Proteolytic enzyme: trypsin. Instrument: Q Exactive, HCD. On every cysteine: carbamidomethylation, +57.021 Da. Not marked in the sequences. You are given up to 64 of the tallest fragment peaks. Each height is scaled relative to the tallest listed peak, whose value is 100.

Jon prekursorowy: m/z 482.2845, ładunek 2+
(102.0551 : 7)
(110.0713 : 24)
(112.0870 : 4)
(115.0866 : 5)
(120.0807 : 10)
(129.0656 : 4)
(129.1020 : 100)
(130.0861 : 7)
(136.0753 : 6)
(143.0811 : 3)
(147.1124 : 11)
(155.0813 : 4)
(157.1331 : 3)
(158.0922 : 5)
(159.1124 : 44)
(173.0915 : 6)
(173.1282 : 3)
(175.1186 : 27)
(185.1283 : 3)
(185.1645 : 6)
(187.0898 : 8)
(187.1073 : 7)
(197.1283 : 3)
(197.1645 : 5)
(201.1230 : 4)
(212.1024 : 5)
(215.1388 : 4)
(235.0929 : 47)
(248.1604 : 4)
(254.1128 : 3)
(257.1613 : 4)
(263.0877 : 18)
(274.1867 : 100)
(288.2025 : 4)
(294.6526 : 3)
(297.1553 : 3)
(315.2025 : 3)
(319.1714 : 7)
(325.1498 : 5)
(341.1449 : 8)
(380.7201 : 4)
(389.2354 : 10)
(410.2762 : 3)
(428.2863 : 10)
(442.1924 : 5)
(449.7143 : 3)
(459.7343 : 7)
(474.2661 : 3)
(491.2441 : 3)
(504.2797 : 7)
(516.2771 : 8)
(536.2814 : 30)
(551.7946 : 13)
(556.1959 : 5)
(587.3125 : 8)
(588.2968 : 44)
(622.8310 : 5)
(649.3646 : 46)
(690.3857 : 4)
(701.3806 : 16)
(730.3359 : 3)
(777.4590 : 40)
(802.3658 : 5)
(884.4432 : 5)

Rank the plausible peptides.
SVKIFDVR
Assignment confidence: 0.99

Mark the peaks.
m/z 175.1186: y1
m/z 274.1867: y2
m/z 536.2814: y4
m/z 649.3646: y5
m/z 777.4590: y6
m/z 389.2354: y6++
m/z 187.1073: b2
m/z 315.2025: b3
m/z 428.2863: b4
m/z 690.3857: b6
m/z 158.0922: y1-NH3
m/z 257.1613: y2-NH3
m/z 380.7201: y6-NH3++
m/z 410.2762: b4-H2O
m/z 159.1124: a2
m/z 504.2797: internal KIFD
m/z 112.0870: imm. R-NH3
m/z 120.0807: imm. F